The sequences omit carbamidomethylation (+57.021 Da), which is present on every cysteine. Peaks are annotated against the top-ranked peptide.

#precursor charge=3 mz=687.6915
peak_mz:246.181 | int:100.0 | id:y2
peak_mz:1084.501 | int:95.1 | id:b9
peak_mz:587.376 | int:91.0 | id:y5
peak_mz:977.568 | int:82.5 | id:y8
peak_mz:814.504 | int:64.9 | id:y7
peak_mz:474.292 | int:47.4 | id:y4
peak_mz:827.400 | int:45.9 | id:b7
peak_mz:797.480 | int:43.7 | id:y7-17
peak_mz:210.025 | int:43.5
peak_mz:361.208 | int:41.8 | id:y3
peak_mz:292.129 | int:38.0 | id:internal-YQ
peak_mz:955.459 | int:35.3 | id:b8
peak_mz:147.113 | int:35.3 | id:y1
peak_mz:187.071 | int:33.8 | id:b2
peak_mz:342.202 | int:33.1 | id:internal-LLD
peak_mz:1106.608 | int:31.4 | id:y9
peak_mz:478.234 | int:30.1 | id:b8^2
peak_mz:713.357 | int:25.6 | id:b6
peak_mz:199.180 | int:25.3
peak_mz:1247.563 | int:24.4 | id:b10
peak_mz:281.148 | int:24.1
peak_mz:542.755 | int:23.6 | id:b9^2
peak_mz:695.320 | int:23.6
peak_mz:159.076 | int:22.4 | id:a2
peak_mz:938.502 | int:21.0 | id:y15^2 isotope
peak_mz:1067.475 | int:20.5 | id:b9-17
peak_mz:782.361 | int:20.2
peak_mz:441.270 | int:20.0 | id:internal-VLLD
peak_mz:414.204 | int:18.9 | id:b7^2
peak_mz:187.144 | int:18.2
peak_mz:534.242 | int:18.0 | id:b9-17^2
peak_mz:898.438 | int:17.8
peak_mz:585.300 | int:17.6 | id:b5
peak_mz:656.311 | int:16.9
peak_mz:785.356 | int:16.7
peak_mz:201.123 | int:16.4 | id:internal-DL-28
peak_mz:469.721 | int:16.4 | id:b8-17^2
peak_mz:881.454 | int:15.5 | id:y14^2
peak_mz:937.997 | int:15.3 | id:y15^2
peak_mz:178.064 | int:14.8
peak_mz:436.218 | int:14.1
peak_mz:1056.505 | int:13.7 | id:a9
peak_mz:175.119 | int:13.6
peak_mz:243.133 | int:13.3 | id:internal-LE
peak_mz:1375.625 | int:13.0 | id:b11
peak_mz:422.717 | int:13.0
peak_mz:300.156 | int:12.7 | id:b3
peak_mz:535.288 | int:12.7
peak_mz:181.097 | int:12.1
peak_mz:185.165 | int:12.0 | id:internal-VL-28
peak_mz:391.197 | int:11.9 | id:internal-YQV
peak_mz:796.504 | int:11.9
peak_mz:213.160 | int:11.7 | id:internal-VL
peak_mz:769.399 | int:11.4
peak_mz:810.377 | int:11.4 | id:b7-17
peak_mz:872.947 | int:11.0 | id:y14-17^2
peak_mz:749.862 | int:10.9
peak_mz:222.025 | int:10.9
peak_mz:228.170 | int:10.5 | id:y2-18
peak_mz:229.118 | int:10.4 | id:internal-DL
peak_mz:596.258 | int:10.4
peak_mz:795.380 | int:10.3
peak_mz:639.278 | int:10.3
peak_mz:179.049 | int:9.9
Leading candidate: ADLERQNQEYQVLLDVK
Match probability: 99%
Modifications: none
Chemical formula: C89H145N25O31
Error: -0.6 ppm
Intensity explained: 77%
Bonds covered: 14 of 16
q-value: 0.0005
Observed mass: 2060.053 Da

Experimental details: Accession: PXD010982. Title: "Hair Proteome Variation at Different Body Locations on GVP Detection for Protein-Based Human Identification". Species of origin: Homo sapiens. Sample conditions: material: hair. Digest: trypsin. Instrument and fragmentation method: Q Exactive, HCD.